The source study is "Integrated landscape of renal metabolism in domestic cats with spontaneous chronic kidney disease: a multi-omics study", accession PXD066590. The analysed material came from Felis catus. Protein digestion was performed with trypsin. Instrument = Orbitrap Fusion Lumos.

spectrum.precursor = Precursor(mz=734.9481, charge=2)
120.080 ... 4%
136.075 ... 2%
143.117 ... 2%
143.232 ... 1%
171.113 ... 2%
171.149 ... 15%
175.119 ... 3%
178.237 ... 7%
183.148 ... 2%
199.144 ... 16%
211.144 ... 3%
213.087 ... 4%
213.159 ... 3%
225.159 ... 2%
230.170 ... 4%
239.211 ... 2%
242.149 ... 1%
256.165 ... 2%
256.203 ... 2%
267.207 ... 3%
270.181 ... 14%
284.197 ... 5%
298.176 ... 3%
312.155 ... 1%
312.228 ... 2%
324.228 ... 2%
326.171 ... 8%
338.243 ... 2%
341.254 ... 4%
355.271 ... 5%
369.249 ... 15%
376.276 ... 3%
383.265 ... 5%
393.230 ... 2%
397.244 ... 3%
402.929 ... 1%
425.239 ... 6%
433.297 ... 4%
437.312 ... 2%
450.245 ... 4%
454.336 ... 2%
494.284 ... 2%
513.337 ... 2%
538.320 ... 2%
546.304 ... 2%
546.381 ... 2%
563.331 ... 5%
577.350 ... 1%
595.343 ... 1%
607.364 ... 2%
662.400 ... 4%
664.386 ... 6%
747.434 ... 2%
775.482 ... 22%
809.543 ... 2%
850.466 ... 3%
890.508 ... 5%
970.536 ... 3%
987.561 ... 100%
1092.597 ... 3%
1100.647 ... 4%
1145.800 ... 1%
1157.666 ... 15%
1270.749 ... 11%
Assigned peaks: 175.119 is y1, 450.245 is y4, 563.331 is y5, 662.400 is y6, 775.482 is y7, 890.508 is y8, 987.561 is y9, 494.284 is y9(2+), 1100.647 is y10, 1157.666 is y11, 1270.749 is y12, 199.144 is b2, 312.228 is b3, 369.249 is b4, 546.304 is y5-17, 970.536 is y9-17, 171.149 is a2, 341.254 is a4, 143.117 is internal-LG-28, 171.113 is internal-LG, 183.148 is internal-IP-28, 211.144 is internal-IP, 213.087 is internal-PD, 213.159 is internal-VL, 270.181 is internal-VLG, 284.197 is internal-LGI, 326.171 is internal-IPD, 383.265 is internal-VLGI, 425.239 is internal-PDIV, 538.320 is internal-PDIVI, 595.343 is internal-PDIVIG, 120.080 is imm F
Candidates, best first:
1. VVLGIPDIVIGFAR (99%)
Modified residues: none
Elemental formula: C70H117N17O17
Mass error: +0.2 ppm
Intensity explained: 79%
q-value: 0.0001
Precursor neutral mass: 1467.882 Da